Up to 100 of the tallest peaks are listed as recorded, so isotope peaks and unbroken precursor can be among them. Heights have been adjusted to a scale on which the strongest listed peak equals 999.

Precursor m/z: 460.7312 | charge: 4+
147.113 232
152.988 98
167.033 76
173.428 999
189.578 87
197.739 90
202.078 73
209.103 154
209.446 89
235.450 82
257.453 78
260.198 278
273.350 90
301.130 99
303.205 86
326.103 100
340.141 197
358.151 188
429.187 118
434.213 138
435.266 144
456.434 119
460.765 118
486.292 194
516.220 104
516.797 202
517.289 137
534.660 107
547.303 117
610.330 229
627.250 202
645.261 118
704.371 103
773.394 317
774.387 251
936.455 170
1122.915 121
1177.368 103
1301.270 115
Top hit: GYHASEYYNRIPELK
P(correct): 99%
Formula: C84H122N22O25 | Monoisotopic mass: 1838.8951 Da | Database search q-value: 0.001 | Protein match: Alpha-1,4 glucan phosphorylase (pygma, A0A1S3L2W8) | Residues the ladder does not order: G1-H3, N9-I11, P12-E13
Fragment assignments:
147.113 y1
260.198 y2
340.141 b3-H2O
358.151 b3
429.187 b4
434.213 int. YNR
435.266 y7++
486.292 y4
516.220 b5
516.797 y8++
547.303 int. YNRI
627.250 b6-H2O
645.261 b6

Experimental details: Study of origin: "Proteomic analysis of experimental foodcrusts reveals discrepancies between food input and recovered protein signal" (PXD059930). The proteins underwent trypsin digestion. Fragment spectra were generated by HCD and measured on Orbitrap Fusion.